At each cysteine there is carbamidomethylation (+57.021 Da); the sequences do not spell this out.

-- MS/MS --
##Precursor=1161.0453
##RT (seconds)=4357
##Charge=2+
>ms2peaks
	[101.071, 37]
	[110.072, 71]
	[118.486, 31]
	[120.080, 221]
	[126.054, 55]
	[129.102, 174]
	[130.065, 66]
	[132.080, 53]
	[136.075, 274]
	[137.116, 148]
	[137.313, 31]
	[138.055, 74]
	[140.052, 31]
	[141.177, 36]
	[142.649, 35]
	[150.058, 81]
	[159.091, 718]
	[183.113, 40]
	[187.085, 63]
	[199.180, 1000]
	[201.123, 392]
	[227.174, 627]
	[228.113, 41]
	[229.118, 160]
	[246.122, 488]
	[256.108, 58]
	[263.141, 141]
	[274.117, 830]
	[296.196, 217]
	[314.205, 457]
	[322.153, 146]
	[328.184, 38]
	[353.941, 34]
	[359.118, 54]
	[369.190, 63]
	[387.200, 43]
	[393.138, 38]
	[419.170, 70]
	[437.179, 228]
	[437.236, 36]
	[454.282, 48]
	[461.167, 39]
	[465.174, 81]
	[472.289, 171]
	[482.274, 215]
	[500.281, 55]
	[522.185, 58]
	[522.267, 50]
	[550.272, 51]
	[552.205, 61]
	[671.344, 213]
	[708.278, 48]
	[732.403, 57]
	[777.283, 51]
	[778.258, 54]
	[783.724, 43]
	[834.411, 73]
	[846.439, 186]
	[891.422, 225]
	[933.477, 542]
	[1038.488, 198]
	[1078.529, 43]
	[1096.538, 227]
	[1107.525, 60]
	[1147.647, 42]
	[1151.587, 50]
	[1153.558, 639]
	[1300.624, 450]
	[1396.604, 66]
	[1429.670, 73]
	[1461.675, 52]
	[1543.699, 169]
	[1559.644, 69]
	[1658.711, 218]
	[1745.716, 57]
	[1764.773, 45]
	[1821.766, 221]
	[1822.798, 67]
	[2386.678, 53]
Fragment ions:
- 150.058: y(1) +M
- 263.141: y(2) +L
- 732.403: y(6)
- 846.439: y(7) +N
- 933.477: y(8) +S
- 1096.538: y(9) +Y
- 1153.558: y(10) +G
- 1300.624: y(11) +F
- 1429.670: y(12) +E
- 1543.699: y(13) +N
- 227.174: b(2) +LI
- 314.205: b(3) +S
- 500.281: b(4) +W
- 1078.529: y(9)-H2O
- 296.196: b(3)-H2O
- 482.274: b(4)-H2O
- 199.180: a(2)
- 472.289: a(4)
- 183.113: int. IS-H2O
- 201.123: int. IS
- 229.118: int. DL
- 246.122: int. SW-CO
- 256.108: int. SW-H2O
- 274.117: int. SW
- 328.184: int. VDL
- 359.118: int. DNE
- 369.190: int. ISW-H2O
- 387.200: int. ISW
- 393.138: int. YDN
- 419.170: int. SWY-H2O
- 437.179: int. SWY
- 465.174: int. WYD
- 552.205: int. SWYD
- 120.080: immonium F
- 136.075: immonium Y
- 159.091: immonium W
Proposed peptide: LISWYDNEFGYSNRVVDLM
Match confidence: 99%
Other possibilities: none
Formula: C106H153N25O32S; Theoretical neutral mass: 2320.0834 Da; Error: -3.2 ppm; Intensity explained: 74%; Bonds covered: 13 of 18; Neutral mass: 2320.076 Da

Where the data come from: The biological source of the sample is Homo sapiens. Conditions of this sample: material: cell lysate; method: SILAC, Q Exactive; silac pair: MCF-10A vs MCF-7. Fragmentation mode: HCD.